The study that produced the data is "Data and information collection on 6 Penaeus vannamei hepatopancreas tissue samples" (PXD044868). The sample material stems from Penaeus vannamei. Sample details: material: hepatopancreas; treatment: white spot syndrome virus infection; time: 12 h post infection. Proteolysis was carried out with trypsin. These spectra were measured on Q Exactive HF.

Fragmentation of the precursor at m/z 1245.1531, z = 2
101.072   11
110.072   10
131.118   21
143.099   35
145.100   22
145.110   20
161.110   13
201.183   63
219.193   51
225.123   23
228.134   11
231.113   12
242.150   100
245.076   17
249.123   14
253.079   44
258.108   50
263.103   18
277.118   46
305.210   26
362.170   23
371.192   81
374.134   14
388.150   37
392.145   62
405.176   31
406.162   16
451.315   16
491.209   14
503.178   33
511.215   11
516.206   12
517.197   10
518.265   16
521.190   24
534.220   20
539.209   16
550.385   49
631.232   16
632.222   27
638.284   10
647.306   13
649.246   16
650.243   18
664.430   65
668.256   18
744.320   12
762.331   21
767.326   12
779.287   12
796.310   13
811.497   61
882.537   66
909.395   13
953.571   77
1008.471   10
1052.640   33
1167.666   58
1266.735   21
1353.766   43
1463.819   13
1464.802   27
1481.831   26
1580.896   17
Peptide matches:
  IQEFEDFVQSVDVAAFNK(itraq8)V	0.99
Formula: C107[13C]7H173N26[15N]O35
Share of listed intensity explained: 70%
Bond coverage: 16 of 18
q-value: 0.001
From protein: Elongation factor 1-beta (C7M84_016369, A0A3R7Q0U5)
Protein positions: 201-219
Species: Penaeus vannamei
Ion assignments: 101.07 is Imm-Q; 225.12 is b2-NH3; 228.13 is int(VQ); 242.15 is b2; 245.08 is int(ED); 249.12 is int(EF-CO); 258.11 is int(QE); 263.10 is int(DF); 277.12 is int(EF); 305.21 is whole tag; 362.17 is int(DFV); 371.19 is b3; 374.13 is int(FED-H2O); 388.15 is int(EFE-H2O); 392.15 is int(FED); 405.18 is int(QEF); 406.16 is int(EFE); 518.27 is b4; 521.19 is int(EFED); 534.22 is int(QEFE); 550.39 is y2; 647.31 is b5; 664.43 is y3; 744.32 is b6-H2O; 762.33 is b6; 811.50 is y4; 882.54 is y5; 909.40 is b7; 953.57 is y6; 1008.47 is b8; 1052.64 is y7; 1167.67 is y8; 1266.74 is y9; 1353.77 is y10; 1463.82 is y11-H2O; 1464.80 is y11-NH3; 1481.83 is y11; 1580.90 is y12